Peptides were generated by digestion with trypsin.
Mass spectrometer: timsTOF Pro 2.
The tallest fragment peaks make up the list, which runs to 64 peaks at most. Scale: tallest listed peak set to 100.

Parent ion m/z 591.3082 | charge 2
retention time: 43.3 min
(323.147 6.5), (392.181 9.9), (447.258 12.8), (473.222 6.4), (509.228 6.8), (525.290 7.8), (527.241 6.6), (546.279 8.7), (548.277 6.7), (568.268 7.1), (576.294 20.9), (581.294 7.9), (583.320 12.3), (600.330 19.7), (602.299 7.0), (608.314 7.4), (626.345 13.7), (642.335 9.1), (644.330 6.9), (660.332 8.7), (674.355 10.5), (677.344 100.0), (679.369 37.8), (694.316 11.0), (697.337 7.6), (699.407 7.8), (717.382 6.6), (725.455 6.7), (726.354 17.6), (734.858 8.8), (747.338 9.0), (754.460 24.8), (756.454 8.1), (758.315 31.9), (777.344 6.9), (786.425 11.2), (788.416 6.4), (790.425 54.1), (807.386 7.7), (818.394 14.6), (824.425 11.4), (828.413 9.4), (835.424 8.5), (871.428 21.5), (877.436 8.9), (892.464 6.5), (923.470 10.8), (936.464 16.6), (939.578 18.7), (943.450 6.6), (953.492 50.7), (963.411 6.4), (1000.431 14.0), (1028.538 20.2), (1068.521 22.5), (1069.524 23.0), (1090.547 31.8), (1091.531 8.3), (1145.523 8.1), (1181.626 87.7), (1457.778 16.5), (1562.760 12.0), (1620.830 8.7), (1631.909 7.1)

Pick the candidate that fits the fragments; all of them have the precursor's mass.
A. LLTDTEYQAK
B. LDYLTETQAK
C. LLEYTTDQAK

LDYLTETQAK, choice B. For the b and y ions, the match counts are 1 for A, 7 for B and 1 for C.

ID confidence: confident, 99%
Interpreted peaks: {"y4": 447.26, "y5": 576.29, "y6": 677.34, "y7": 790.43, "y8": 953.49, "y9": 1068.52, "b3": 392.18, "y8-NH3": 936.46, "b7-H2O": 818.39, "y9 13C": 1069.52}